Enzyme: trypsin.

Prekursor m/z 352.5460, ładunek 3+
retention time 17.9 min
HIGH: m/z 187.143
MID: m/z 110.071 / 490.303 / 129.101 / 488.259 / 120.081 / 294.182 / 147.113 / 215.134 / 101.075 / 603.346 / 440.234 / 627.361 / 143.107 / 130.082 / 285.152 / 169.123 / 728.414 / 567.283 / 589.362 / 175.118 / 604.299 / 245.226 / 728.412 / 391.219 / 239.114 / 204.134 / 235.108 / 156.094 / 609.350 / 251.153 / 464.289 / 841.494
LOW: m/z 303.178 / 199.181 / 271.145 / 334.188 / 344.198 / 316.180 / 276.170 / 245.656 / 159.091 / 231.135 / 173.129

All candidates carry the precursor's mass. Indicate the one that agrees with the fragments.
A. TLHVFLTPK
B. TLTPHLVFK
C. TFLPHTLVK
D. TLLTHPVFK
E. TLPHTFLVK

Which one? D, TLLTHPVFK. Looking at matched b and y ions, we get 2 for A, 3 for B, 1 for C, 7 for D and 2 for E.

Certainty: 99%
Fragment annotation: 110.071 -> imm H, 120.081 -> imm F, 129.101 -> y1-H2O+, 147.113 -> y1+, 187.143 -> a2+, 239.114 -> TH internal, 245.656 -> y4++, 276.170 -> y2-H2O+, 294.182 -> y2+, 334.188 -> HPV internal, 344.198 -> PVF internal, 490.303 -> y4+, 627.361 -> y5+, 728.412 -> y6+, 841.494 -> y7+